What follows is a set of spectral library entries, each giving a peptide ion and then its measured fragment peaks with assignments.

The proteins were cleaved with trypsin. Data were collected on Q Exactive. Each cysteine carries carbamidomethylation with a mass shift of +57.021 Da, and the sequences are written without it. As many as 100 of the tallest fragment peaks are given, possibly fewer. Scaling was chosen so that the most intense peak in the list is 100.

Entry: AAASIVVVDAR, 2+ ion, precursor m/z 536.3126
- <136.0755, 34>
- <143.0814, 36> [b2]
- <143.1178, 10>
- <147.1126, 13>
- <157.1334, 13>
- <159.0762, 12> [int(AS)]
- <169.0970, 12>
- <173.1282, 12> [int(SI-CO)]
- <175.1188, 45> [y1]
- <186.1235, 23> [a3]
- <200.1390, 8>
- <201.1230, 16> [int(SI)]
- <212.1023, 8>
- <214.1183, 22> [b3]
- <215.1386, 10>
- <233.1643, 9>
- <246.1556, 71> [y2]
- <254.1495, 16>
- <283.1394, 27> [b4-H2O]
- <299.0609, 22>
- <301.1493, 11> [b4]
- <325.1864, 12>
- <343.1975, 4> [int(AASI)]
- <344.1558, 3> [y3-NH3]
- <344.9752, 3>
- <359.0271, 4>
- <361.1823, 10> [y3]
- <368.2279, 5>
- <386.2385, 4> [y7(2+)]
- <396.2246, 8> [b5-H2O]
- <403.2296, 4>
- <414.2349, 3> [b5]
- <415.0357, 6>
- <424.2540, 4>
- <432.2191, 4>
- <443.2248, 3> [y4-NH3]
- <445.2508, 2>
- <460.2507, 15> [y4]
- <479.7107, 5>
- <488.2810, 2>
- <515.2462, 1>
- <517.2723, 5>
- <529.3084, 3>
- <545.3021, 2>
- <546.2892, 2>
- <559.3189, 46> [y5]
- <583.2717, 2>
- <587.3519, 5>
- <603.3201, 3>
- <604.3121, 1>
- <616.3419, 6>
- <617.3291, 4>
- <630.3373, 4>
- <651.8215, 4>
- <658.3875, 100> [y6]
- <661.3291, 1>
- <686.3545, 1>
- <704.3663, 5>
- <713.3932, 5>
- <729.4239, 5>
- <745.3605, 3>
- <746.3311, 7>
- <767.8651, 3>
- <768.3654, 5>
- <771.4715, 26> [y7]
- <787.4313, 9>
- <812.4140, 4>
- <830.4693, 2>
- <843.4728, 1>
- <844.4531, 10>
- <858.4983, 40> [y8]
- <860.4328, 4>
- <861.3596, 7>
- <873.4260, 4>
- <887.4411, 7>
- <901.4233, 1>
- <929.4431, 1>
- <929.5396, 20> [y9]
- <958.4128, 7>
- <959.5070, 1>
- <967.5138, 4>
- <975.4791, 1>
Est. probability: 99%

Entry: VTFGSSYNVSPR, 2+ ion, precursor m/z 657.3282
- <136.0755, 50> [immonium Y]
- <141.1020, 24>
- <147.1125, 23>
- <169.0967, 53>
- <173.1282, 42> [a2]
- <175.1186, 88> [y1]
- <183.1122, 17> [b2-H2O]
- <185.1645, 17>
- <186.1233, 20>
- <187.1437, 19>
- <201.0866, 11>
- <201.1230, 41> [b2]
- <205.0965, 13> [int(FG)]
- <214.1821, 35>
- <215.1387, 13>
- <221.1278, 19>
- <242.1492, 10>
- <255.1446, 12> [y2-NH3]
- <268.1649, 35>
- <272.1713, 18> [y2]
- <303.1770, 4>
- <306.1443, 7> [int(TFG)]
- <311.1349, 8>
- <330.1812, 4> [b3-H2O]
- <339.2378, 4>
- <343.2325, 8>
- <345.2241, 7>
- <359.2030, 30> [y3]
- <367.2317, 4>
- <380.1561, 4>
- <411.2252, 3>
- <417.2450, 3>
- <432.2210, 3>
- <446.2368, 3>
- <455.2286, 2> [y8(2+)]
- <458.2700, 12> [y4]
- <458.3069, 16>
- <486.7713, 2>
- <494.9294, 3>
- <496.2764, 3>
- <519.2886, 3>
- <520.2520, 3>
- <534.7958, 7>
- <535.2949, 24>
- <539.3284, 13>
- <549.2801, 3>
- <557.2651, 3> [y10(2+)]
- <572.3152, 24> [y5]
- <585.3322, 2>
- <610.3647, 13>
- <632.3492, 9>
- <634.3619, 9>
- <647.3441, 10>
- <648.3339, 8>
- <697.3975, 20>
- <712.3586, 4>
- <728.3347, 3>
- <735.3760, 28> [y6]
- <746.4185, 15>
- <763.4122, 7>
- <786.9269, 7>
- <794.4185, 4>
- <811.4418, 13>
- <817.4506, 21>
- <822.4066, 31> [y7]
- <825.4445, 4>
- <857.4580, 11>
- <878.4359, 4>
- <891.4246, 4> [y8-H2O]
- <898.4725, 19>
- <909.4415, 44> [y8]
- <926.4714, 12>
- <946.4957, 42>
- <948.4521, 9> [y9-H2O]
- <966.4612, 100> [y9]
- <972.5334, 13>
- <985.5056, 17>
- <1027.5215, 12>
- <1045.5627, 29>
- <1048.5100, 3>
- <1060.5248, 3>
- <1071.5756, 10>
- <1095.5222, 7> [y10-H2O]
- <1096.5045, 3> [y10-NH3]
- <1113.5303, 87> [y10]
- <1128.5620, 11>
- <1144.6340, 10>
- <1214.5818, 10> [y11]
- <1216.6648, 4>
Est. probability: 99%

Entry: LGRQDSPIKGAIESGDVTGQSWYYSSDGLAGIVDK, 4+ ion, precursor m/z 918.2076
- <130.0651, 20>
- <130.0862, 18> [y1-NH3]
- <136.0758, 100> [immonium Y]
- <143.1179, 9> [a2]
- <147.1126, 28> [y1]
- <159.0763, 11> [int(TG)]
- <159.0916, 92> [immonium W]
- <173.1281, 21> [int(VT-CO)]
- <175.1187, 52>
- <185.1647, 19>
- <201.1233, 21> [int(VT)]
- <214.3130, 14>
- <214.3254, 80>
- <215.1387, 26> [int(IE-CO)]
- <219.1131, 39>
- <242.1492, 12> [int(GAI)]
- <243.1337, 11> [int(IE)]
- <258.1078, 10>
- <262.1389, 42> [y2]
- <286.1398, 11> [int(DGL)]
- <300.1541, 10>
- <302.7768, 10>
- <314.1706, 7> [int(AIE)]
- <318.1805, 46>
- <325.1862, 6>
- <357.1769, 9> [int(DGLA)]
- <359.2390, 6>
- <361.2073, 24> [y3]
- <385.2066, 10> [int(GIVD)]
- <403.2684, 7>
- <474.2914, 6> [y4]
- <530.2594, 7>
- <531.3158, 36> [y5]
- <570.2982, 27> [b5]
- <602.3500, 29> [y6]
- <602.9820, 6>
- <657.3303, 20> [b6]
- <683.3783, 7> [b13(2+)]
- <688.4348, 7>
- <694.0212, 7>
- <699.6893, 7> [b21(3+)]
- <715.4352, 7> [y7]
- <726.3470, 8>
- <759.8669, 21>
- <772.4616, 36> [y8]
- <781.4135, 9>
- <789.9261, 8>
- <790.4196, 44>
- <793.3941, 7>
- <812.9214, 38> [b16(2+)]
- <813.4196, 43> [b16(2+)+i]
- <858.4689, 9>
- <862.4536, 35> [b17(2+)]
- <867.4691, 35> [b8]
- <887.4764, 24> [y9]
- <891.4307, 7>
- <896.4634, 22>
- <909.4568, 29>
- <912.9741, 25> [b18(2+)]
- <945.5012, 37>
- <974.5172, 41> [y10]
- <1005.5120, 27> [b20(2+)]
- <1040.0242, 56> [b21-H2O(2+)]
- <1049.0339, 46> [b21(2+)]
- <1060.5306, 22>
- <1061.5466, 87> [y11]
- <1128.0553, 10>
- <1128.5815, 10>
- <1133.5680, 11> [b22-NH3(2+)]
- <1142.0648, 10> [b22(2+)]
- <1161.5730, 52>
- <1206.6044, 8> [y12-H2O]
- <1223.6063, 8> [b23(2+)]
- <1224.1030, 19> [b23(2+)+i]
- <1224.6106, 87> [y12]
- <1226.6257, 7>
- <1387.6724, 46> [y13]
- <1405.6383, 61>
- <1518.7242, 10>
- <1573.7539, 9> [y14]
- <1579.8367, 10>
- <1979.6194, 7>
Est. probability: 99%

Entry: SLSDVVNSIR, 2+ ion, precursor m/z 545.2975
- <130.0862, 17>
- <136.0755, 56>
- <143.1174, 18>
- <147.1125, 20>
- <157.1333, 12>
- <158.0919, 13> [y1-NH3]
- <171.1126, 16>
- <173.1281, 100> [a2]
- <175.1185, 64> [y1]
- <199.1801, 22>
- <201.1229, 47> [b2]
- <214.7242, 21>
- <215.1384, 16>
- <217.0815, 7>
- <227.1750, 10>
- <229.1177, 13>
- <243.1335, 7>
- <270.1439, 7> [b3-H2O]
- <284.1961, 13>
- <288.2019, 12> [y2]
- <300.1541, 3>
- <302.1339, 3> [int(SDV)]
- <302.7798, 2>
- <322.1864, 4>
- <341.2173, 3>
- <346.1397, 3>
- <351.2017, 2>
- <357.1747, 2>
- <375.2345, 3> [y3]
- <385.1712, 3> [b4-H2O]
- <438.2637, 3>
- <459.2286, 6>
- <484.3190, 2>
- <489.2769, 17> [y4]
- <494.9612, 2>
- <496.8105, 2>
- <522.7710, 7>
- <523.2294, 7>
- <524.2782, 5>
- <551.3093, 20>
- <585.3711, 8>
- <588.3455, 37> [y5]
- <629.3341, 22>
- <637.3649, 3>
- <663.3439, 2>
- <664.3357, 3>
- <678.3846, 3>
- <687.3511, 3>
- <687.4117, 25> [y6]
- <693.3320, 19>
- <694.3462, 2>
- <705.2764, 3>
- <725.4269, 2>
- <737.3403, 3>
- <742.4186, 9>
- <798.4358, 2>
- <801.4990, 2>
- <802.4335, 19> [y7]
- <802.5128, 3>
- <806.4214, 9>
- <862.4764, 9>
- <871.4600, 2> [y8-H2O]
- <889.4711, 89> [y8]
Est. probability: 99%

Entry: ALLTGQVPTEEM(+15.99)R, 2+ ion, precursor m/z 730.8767
- <136.0753, 19>
- <147.1124, 13>
- <157.1331, 26> [a2]
- <165.0687, 25>
- <173.1279, 9>
- <175.1184, 33> [y1]
- <185.1278, 35> [b2]
- <186.0869, 9>
- <187.1433, 9>
- <199.1794, 7>
- <201.1227, 10>
- <212.1023, 10>
- <215.1384, 21>
- <259.0738, 17>
- <263.1376, 9>
- <272.1716, 8>
- <276.1001, 29>
- <287.1337, 16> [int(TGQ)]
- <289.1609, 8>
- <298.2110, 12> [b3]
- <311.1695, 4>
- <313.1494, 8>
- <322.1531, 5> [y2]
- <325.1861, 5> [int(QVP)]
- <332.1072, 5>
- <359.1368, 15>
- <377.1479, 12>
- <382.2063, 4> [int(GQVP)]
- <386.2015, 8> [int(TGQV)]
- <399.2571, 9> [b4]
- <400.2175, 5> [int(LTGQ)]
- <404.1905, 2>
- <419.2379, 5>
- <438.2695, 3> [b5-H2O]
- <451.1944, 2> [y3]
- <456.2771, 2> [b5]
- <458.2036, 6>
- <471.2531, 4>
- <471.2910, 2>
- <499.2853, 4>
- <535.2836, 2>
- <548.2806, 11>
- <552.3141, 1>
- <553.2982, 2>
- <566.3273, 4> [b6-H2O]
- <570.3228, 4>
- <575.2737, 6>
- <580.2382, 1> [y4]
- <584.3372, 5> [b6]
- <661.3234, 1>
- <665.3967, 6> [b7-H2O]
- <677.3225, 2>
- <681.2859, 4> [y5]
- <683.4055, 4> [b7]
- <686.3092, 1>
- <686.3846, 1>
- <687.3197, 1>
- <697.3100, 4>
- <714.3392, 70> [y6-CH4SO]
- <734.3449, 23>
- <778.3369, 100> [y6]
- <813.4069, 21> [y7-CH4SO]
- <821.3720, 1>
- <836.4175, 2>
- <859.4628, 8>
- <877.4051, 22> [y7]
- <897.4056, 19>
- <924.4364, 2>
- <936.4357, 1>
- <937.4558, 2>
- <941.4639, 8> [y8-CH4SO]
- <984.4387, 61>
- <988.4357, 1> [y8-NH3]
- <998.4868, 29> [y9-CH4SO]
- <1005.4608, 9> [y8]
- <1029.5676, 6>
- <1062.4839, 24> [y9]
- <1083.5063, 25>
- <1099.5332, 30> [y10-CH4SO]
- <1133.5237, 2>
- <1149.5323, 2>
- <1163.5311, 22> [y10]
- <1166.5444, 5>
- <1184.5552, 31>
- <1212.6179, 6> [y11-CH4SO]
- <1243.6512, 1>
- <1276.6134, 4> [y11]
- <1295.5922, 3>
- <1312.6147, 2>
Est. probability: 99%

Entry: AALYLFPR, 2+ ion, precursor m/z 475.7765
- <131.0702, 8>
- <133.0858, 78>
- <136.0755, 54> [immonium Y]
- <143.0814, 21> [b2]
- <147.1128, 10>
- <157.1333, 12> [int(AL-CO)]
- <158.0922, 10> [y1-NH3]
- <175.1188, 38> [y1]
- <177.1116, 29>
- <185.1282, 8> [int(AL)]
- <201.1229, 8>
- <211.1438, 11>
- <221.1275, 6>
- <232.1402, 7>
- <233.1649, 8>
- <249.1592, 29> [int(LY-CO)]
- <255.1444, 24> [y2-NH3]
- <256.1648, 15> [b3]
- <272.1713, 19> [y2]
- <277.1542, 14> [int(LY)]
- <302.7765, 9>
- <348.1923, 3> [int(ALY)]
- <357.2475, 2>
- <402.2128, 7> [y3-NH3]
- <405.1545, 4>
- <419.2393, 33> [y3]
- <431.2001, 2>
- <448.2726, 2>
- <459.2782, 4>
- <532.3229, 83>
- <549.3079, 3>
- <635.4059, 3>
- <689.3803, 3>
- <695.3862, 100> [y5]
- <748.4899, 11>
- <808.4693, 38> [y6]
- <879.5040, 4> [y7]
Est. probability: 99%